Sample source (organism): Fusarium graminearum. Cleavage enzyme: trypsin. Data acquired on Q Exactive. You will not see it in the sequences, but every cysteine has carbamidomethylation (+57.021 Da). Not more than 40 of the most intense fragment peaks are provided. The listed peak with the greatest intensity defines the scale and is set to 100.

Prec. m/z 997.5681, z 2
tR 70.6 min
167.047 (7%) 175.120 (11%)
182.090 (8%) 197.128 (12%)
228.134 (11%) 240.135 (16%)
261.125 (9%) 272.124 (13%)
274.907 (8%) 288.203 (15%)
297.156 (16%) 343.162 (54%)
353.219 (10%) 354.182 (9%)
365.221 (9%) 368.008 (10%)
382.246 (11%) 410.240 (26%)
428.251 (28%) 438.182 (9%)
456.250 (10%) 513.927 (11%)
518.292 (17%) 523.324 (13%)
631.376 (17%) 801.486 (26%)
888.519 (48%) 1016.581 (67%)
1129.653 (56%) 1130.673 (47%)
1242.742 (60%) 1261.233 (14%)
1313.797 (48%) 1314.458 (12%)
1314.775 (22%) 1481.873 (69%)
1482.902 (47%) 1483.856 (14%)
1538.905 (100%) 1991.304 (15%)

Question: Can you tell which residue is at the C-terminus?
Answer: Arginine, written R.

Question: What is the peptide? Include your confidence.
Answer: AGVDIGPAALIQSGLLTEIR
Reliability: 99%

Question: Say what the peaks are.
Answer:
| m/z | ion |
|---|---|
| 175.12 | y1 |
| 228.13 | b3 |
| 240.14 | internal PAA |
| 272.12 | internal GVD |
| 288.20 | y2 |
| 297.16 | internal GPAA |
| 343.16 | b4 |
| 353.22 | internal PAAL |
| 428.25 | a5 |
| 456.25 | b5 |
| 518.29 | y4 |
| 631.38 | y5 |
| 801.49 | y7 |
| 888.52 | y8 |
| 1016.58 | y9 |
| 1129.65 | y10 |
| 1242.74 | y11 |
| 1313.80 | y12 |
| 1481.87 | y14 |
| 1538.91 | y15 |